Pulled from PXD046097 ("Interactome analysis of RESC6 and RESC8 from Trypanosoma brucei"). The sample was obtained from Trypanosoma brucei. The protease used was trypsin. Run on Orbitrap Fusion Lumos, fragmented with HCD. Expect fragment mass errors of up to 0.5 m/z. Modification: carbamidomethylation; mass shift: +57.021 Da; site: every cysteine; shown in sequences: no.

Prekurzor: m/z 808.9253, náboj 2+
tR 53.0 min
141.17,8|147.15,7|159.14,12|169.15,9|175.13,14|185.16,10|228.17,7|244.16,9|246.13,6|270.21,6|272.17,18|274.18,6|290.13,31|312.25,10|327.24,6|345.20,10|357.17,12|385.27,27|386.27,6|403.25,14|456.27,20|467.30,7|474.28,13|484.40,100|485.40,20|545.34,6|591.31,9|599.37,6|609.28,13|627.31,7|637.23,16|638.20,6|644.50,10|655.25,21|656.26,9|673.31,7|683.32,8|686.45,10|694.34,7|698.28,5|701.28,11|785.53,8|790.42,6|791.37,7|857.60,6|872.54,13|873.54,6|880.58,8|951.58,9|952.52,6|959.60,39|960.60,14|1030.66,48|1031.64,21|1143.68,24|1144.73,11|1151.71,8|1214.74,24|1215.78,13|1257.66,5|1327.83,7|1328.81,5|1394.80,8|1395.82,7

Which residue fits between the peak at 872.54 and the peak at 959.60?
The observed gap, 87.06, agrees with the residue mass of serine (S), 87.03.

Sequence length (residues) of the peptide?
Length: 15 residues.

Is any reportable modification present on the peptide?
No, nothing to report.

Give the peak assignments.
y1 at 175.13, y2 at 274.18, y4 at 484.40, y5 at 599.37, y6 at 686.45, y7 at 785.53, y8 at 872.54, y9 at 959.60, y10 at 1030.66, y11 at 1143.68, y12 at 1214.74, y13 at 1327.83, b2 at 290.13, b3 at 403.25, b4 at 474.28, y4-NH3 at 467.30, b2-H2O at 272.17, b3-H2O at 385.27, b4-H2O at 456.27, b3-H2O 13C at 386.27, y4 13C at 485.40, y8 13C at 873.54, y9 13C at 960.60, y10 13C at 1031.64, y11 13C at 1144.73, y12 13C at 1215.78, y13 13C at 1328.81

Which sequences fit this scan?
ECIALASSVSDPLVR
Conf.: 0.99